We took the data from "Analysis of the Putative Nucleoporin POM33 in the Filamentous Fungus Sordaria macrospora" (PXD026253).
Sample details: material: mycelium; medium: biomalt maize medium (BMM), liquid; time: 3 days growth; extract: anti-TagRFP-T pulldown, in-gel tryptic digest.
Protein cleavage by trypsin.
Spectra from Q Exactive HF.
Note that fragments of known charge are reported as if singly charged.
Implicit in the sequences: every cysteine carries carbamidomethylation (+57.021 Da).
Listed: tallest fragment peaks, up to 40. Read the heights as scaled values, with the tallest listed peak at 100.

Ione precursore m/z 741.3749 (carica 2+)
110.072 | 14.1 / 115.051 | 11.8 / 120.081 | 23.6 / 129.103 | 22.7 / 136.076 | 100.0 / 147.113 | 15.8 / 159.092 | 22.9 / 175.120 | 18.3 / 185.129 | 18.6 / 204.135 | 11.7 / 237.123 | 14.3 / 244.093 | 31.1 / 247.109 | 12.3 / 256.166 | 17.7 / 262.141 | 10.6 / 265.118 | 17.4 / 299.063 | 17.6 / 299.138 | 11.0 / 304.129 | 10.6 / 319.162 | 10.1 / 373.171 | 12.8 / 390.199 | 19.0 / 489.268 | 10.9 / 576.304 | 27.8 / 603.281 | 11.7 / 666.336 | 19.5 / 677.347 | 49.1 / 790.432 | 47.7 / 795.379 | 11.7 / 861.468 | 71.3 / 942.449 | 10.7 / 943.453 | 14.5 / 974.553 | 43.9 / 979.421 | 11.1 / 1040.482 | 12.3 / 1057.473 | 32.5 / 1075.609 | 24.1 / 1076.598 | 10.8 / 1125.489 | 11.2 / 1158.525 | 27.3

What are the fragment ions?
y1+ at 147.113; y2+ at 262.141; y3+ at 390.199; y4+ at 489.268; y5+ at 576.304; y6+ at 677.347; y7+ at 790.432; y8+ at 861.468; y9+ at 974.553; y10+ at 1075.609; b2+ at 115.051; b3+ at 244.093; y1-H2O+ at 129.103; y3-NH3+ at 373.171; b6-H2O+ at 603.281; LA internal at 185.129; YT-CO internal at 237.123; YT-H2O internal at 247.109; YT internal at 265.118; imm. Y at 136.076

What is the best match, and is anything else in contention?
1) GGEYTLALTSVQDK (confidence 0.99)

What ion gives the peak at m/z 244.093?
For m/z 244.093, the assignment is b3+: the first 3 residues (GGE), charge 1+.

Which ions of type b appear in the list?
b2 and b3.